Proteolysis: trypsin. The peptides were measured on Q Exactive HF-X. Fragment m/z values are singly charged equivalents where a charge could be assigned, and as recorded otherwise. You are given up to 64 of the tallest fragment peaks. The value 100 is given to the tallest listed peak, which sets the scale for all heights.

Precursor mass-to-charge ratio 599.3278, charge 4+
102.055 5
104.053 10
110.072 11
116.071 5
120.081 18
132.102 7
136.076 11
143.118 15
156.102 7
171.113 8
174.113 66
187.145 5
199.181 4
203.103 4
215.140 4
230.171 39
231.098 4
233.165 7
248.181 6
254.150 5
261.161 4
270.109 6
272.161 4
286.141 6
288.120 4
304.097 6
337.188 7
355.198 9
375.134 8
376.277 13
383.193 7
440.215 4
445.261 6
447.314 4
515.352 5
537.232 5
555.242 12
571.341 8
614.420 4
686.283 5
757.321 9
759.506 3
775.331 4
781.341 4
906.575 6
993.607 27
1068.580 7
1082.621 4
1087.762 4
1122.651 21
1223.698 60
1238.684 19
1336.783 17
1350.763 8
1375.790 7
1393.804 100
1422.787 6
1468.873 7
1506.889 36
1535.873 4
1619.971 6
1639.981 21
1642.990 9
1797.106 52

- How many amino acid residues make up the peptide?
  Length: 20 residues.

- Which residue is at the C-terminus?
  R (arginine).

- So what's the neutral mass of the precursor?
  The m/z less the proton mass (1.00728), all multiplied by 4, is 2393.282 Da.

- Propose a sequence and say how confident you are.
  #1 EGTIGDMAILGITESFQVK(tmt)R, high

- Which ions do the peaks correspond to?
  * 1393.804 = y10
* 1223.698 = y8
* 230.171 = cleaved tag
* 1506.889 = y11
* 993.607 = y6
* 1122.651 = y7
* 120.081 = Imm-F
* 1336.783 = y9
* 143.118 = internal IG-CO
* 555.242 = b6-H2O
* 104.053 = Imm-M
* 757.321 = b8-H2O
* 375.134 = internal GDMA
* 171.113 = internal IG
* 1375.790 = y10-H2O
* 383.193 = b4-H2O
* 270.109 = b3-H2O
* 286.141 = internal IGD
* 1619.971 = y12
* 906.575 = y5
* 304.097 = internal GDM
* 254.150 = internal GTI-H2O
* 187.145 = internal TI-CO
* 686.283 = b7-H2O
* 102.055 = a1
* 515.352 = y2-NH3
* 231.098 = internal TE
* 614.420 = y3-NH3
* 775.331 = b8
* 440.215 = b5-H2O
* 203.103 = internal TE-CO
* 288.120 = b3
* 272.161 = internal GTI
* 215.140 = internal TI
* 759.506 = y4

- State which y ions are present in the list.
  y4, y5, y6, y7, y8, y9, y10, y11 and y12.

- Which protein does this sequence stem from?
  T-complex protein 1 subunit beta (CCT2, P78371), residues 482 to 501.